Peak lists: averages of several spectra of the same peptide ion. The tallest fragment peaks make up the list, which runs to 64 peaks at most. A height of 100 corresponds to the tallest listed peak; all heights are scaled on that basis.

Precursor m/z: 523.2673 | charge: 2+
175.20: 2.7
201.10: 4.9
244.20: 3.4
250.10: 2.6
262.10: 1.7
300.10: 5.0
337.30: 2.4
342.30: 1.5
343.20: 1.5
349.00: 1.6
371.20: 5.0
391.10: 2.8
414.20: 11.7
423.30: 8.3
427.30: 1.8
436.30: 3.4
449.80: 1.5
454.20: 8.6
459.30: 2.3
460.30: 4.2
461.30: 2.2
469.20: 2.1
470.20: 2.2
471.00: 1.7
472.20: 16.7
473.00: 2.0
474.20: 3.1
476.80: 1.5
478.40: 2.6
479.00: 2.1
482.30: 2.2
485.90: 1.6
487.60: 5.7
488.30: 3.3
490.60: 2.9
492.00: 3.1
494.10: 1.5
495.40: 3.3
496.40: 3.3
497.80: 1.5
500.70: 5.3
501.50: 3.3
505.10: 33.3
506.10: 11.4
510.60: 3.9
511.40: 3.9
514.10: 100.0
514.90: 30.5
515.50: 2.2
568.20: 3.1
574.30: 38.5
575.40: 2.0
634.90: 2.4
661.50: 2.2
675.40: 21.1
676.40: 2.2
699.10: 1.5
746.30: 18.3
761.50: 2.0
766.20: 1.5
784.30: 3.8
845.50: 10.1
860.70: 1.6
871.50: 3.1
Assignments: 175.20 is y1, 201.10 is b2, 244.20 is y2-H2O, 300.10 is b3, 371.20 is b4, 414.20 is y8-H2O 2+, 423.30 is y8 2+, 454.20 is b5-H2O, 459.30 is y4-H2O, 460.30 is y4-NH3, 472.20 is b5, 514.10 is prec-H2O 2+, 574.30 is y5, 575.40 is y5 M+1, 675.40 is y6, 676.40 is y6 M+1, 746.30 is y7, 784.30 is b8, 845.50 is y8, 871.50 is b9
Likeliest peptide: AEVATPTNSR, 99%
Modifications: none | Theoretical neutral mass: 1044.5200 Da | Intensity explained: 61% | Cleavages seen: 6 of 9

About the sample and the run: Organism(s): Schizosaccharomyces pombe. The fragments were produced by CID. Expect fragment mass errors of up to 0.5 m/z.